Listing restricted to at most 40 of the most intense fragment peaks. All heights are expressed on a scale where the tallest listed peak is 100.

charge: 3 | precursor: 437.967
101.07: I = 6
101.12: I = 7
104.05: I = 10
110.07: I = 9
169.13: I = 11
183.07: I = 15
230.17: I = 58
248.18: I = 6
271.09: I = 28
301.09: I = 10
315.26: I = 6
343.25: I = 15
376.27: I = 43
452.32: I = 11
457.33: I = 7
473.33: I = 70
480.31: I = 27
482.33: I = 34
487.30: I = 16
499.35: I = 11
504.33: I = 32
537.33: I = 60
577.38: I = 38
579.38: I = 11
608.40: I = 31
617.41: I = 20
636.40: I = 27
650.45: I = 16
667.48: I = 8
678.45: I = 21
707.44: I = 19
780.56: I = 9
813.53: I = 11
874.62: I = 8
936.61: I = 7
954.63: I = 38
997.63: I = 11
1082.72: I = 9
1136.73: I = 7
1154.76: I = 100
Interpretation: (tmt)-IRPVLQK(tmt) [80%] or (tmt)-LRPVLQK(tmt) [20%]
Measured neutral mass: 1310.879 Da
Fragment annotation (top candidate):
376.27 y1
504.33 y2
617.41 y3
813.53 y5
343.25 b1
499.35 b2
936.61 b6
487.30 y2-NH3
482.33 b2-NH3
579.38 b3-NH3
678.45 b4-NH3
315.26 a1
101.07 imm(Q)
230.17 whole tag

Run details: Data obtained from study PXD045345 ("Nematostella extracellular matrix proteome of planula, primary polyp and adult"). The sample is from Nematostella vectensis. Recorded for this sample: material: decellularized mesoglea (extracellular matrix). Peptides were generated by digestion with trypsin. Data acquired on Q Exactive.